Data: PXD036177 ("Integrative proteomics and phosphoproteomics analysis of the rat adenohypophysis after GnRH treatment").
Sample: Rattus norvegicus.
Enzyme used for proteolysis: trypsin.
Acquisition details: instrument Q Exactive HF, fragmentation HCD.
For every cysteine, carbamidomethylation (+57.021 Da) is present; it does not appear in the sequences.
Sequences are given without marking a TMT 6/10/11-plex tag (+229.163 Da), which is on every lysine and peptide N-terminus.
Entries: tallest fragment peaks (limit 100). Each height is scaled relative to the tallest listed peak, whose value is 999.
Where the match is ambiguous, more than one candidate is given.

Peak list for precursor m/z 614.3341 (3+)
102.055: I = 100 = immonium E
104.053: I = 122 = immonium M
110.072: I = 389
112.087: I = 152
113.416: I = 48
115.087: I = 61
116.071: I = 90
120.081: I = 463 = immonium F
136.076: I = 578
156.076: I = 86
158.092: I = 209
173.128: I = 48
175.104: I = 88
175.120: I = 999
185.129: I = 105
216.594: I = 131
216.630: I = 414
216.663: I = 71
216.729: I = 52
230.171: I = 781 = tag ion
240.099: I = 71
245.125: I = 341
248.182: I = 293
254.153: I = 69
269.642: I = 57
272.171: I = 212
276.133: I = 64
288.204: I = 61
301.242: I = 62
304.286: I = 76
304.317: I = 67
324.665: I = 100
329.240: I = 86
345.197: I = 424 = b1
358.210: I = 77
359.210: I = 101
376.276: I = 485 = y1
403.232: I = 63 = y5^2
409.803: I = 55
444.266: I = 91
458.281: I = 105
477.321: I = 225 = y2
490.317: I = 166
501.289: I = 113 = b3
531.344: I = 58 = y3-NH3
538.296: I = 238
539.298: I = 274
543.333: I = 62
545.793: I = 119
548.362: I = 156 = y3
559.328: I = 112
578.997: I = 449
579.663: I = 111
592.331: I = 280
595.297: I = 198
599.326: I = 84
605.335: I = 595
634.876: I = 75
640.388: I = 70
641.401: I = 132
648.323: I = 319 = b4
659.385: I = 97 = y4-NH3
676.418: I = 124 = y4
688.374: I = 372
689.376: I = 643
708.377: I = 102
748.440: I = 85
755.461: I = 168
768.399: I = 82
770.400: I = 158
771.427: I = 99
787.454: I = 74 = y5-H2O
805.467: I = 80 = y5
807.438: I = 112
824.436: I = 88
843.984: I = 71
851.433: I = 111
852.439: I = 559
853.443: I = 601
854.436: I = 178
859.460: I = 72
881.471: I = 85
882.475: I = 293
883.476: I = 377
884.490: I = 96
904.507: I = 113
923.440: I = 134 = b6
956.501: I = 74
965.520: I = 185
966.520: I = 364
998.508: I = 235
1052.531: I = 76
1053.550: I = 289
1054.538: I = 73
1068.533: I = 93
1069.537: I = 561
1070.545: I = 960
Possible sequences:
1. DGVM(ox)FQIEQATK 90%
Mods: oxidation on M4; Chemical formula: C75[13C]8H135N17[15N]2O25S; Intensity explained: 19%; Taxon: Rattus norvegicus; Precursor neutral mass: 1839.980 Da; Order taken from the database: G2-V3, F5-Q6